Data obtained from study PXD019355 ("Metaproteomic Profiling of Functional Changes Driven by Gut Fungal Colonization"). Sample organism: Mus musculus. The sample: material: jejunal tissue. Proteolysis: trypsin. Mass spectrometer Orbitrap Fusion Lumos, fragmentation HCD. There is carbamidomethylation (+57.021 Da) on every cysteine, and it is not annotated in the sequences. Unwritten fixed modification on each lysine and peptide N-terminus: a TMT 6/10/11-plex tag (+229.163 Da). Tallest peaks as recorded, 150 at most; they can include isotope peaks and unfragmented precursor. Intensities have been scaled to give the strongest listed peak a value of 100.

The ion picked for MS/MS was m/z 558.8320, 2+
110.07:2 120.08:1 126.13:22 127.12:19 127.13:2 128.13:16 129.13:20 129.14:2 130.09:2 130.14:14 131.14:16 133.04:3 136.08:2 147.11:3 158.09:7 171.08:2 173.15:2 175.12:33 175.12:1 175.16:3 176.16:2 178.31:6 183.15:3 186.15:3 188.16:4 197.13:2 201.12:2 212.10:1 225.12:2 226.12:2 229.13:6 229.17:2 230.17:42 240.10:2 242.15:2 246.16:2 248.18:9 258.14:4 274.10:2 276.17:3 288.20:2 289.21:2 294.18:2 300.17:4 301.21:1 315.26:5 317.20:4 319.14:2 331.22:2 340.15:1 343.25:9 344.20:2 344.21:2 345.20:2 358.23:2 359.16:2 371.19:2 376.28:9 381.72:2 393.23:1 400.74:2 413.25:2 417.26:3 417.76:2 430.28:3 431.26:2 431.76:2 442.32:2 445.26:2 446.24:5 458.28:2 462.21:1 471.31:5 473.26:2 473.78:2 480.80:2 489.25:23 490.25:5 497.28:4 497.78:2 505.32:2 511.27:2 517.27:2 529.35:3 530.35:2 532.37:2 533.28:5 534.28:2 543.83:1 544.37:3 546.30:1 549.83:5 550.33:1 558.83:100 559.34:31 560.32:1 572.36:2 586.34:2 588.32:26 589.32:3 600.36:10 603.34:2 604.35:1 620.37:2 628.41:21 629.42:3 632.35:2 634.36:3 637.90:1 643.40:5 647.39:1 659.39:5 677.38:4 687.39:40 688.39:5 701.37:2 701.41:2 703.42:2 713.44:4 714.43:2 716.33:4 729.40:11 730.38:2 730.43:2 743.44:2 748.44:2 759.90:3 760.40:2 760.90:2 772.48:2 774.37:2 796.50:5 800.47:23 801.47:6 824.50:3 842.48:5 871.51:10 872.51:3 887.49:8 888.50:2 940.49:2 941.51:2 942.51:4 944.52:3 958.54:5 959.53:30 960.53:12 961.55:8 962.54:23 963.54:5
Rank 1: SGDVVLAAR 0.99
Molecular formula: C45[13C]4H86N13[15N]O15
Calculated mass: 1115.6502 Da
Precursor mass error: -0.6 ppm
Backbone bonds with an ion: 8 of 8
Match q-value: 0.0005
Protein match: Carbonyl reductase [NADPH] 1 (Cbr1, P48758)
Position in protein: 30-38
Species: Mus musculus
Cleavage: one end was not made by the enzyme
Residues whose order the peaks leave open: none
Interpreted peaks: precursor²⁺ = 558.83, whole tag = 230.17, b5 = 687.39, y1 = 175.12, precursor²⁺ isotope = 559.34, b4 = 588.32, b6 = 800.47, b3 = 489.25, reporter ion = 126.13, y6 = 628.41, reporter ion = 129.13, reporter ion = 127.12, reporter ion = 128.13, reporter ion = 131.14, reporter ion = 130.14, b7 = 871.51, y1-NH3 = 158.09, b6 isotope = 801.47, y2-NH3 = 229.13, b5 isotope = 688.39, a5 = 659.39, b3 isotope = 490.25, precursor-H2O²⁺ = 549.83, y3-NH3 = 300.17, b1 = 317.20, y4 = 430.28, b4 isotope = 589.32, y5 = 529.35, b7 isotope = 872.51, y6 isotope = 629.42, y4-NH3 = 413.25, a6 = 772.48, a1 = 289.21, reporter ion = 127.13, reporter ion = 129.14, int GDVV = 371.19, y7 = 743.44, y2 = 246.16, precursor-H2O²⁺ isotope = 550.33, a4 = 560.32